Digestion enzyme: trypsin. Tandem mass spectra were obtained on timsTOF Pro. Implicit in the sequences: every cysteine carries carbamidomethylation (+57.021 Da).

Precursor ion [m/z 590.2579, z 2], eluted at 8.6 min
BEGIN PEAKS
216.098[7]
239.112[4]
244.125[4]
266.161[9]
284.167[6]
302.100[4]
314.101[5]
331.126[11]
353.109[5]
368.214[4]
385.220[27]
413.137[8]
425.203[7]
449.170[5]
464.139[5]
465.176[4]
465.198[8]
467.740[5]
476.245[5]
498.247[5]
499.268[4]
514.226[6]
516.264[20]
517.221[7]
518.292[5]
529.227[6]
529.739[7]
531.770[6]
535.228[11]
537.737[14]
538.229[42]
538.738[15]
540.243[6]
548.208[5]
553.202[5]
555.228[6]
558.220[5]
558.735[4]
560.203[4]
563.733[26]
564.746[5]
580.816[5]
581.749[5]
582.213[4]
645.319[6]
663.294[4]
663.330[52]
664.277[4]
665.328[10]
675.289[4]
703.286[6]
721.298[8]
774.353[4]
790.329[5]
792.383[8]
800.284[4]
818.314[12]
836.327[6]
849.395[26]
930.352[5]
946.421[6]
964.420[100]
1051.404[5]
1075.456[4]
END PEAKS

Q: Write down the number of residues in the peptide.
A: Number of residues: 10.

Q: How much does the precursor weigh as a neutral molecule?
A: 1178.501 Da; that is (m/z − 1.00728) times 2.

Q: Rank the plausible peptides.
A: SQN[+0.9840]GEFMTHK
Chance of being right: 99%

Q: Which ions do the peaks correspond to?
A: y(3) +THK = 385.220, y(4) +M = 516.264, y(5) +F = 663.330, y(6) +E = 792.383, y(7) +G = 849.395, y(7)^2 = 425.203, y(8) +N[+0.9840] = 964.420, b(2) +SQ = 216.098, b(3) +N[+0.9840] = 331.126, y(2)-H2O = 266.161, y(4)-H2O = 498.247, y(5)-H2O = 645.319, y(6)-H2O = 774.353, y(8)-H2O = 946.421, y(9)-NH3 = 1075.456, y(9)-H2O^2 = 537.737, y(9)-NH3^2 = 538.229, b(3)-NH3 = 314.101, parent-NH3^2 = 581.749, internal-TH = 239.112, internal-N[+0.9840]GE = 302.100, internal-N[+0.9840]GEF = 449.170, internal-FMTH = 517.221

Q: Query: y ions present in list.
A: y3, y4, y5, y6, y7 and y8.

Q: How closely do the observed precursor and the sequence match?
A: Calculated m/z: 590.2586; error: -1.2 ppm.

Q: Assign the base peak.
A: That's y(8) at m/z 964.420, in other words the last 8 residues (NGEFMTHK), charge 1+.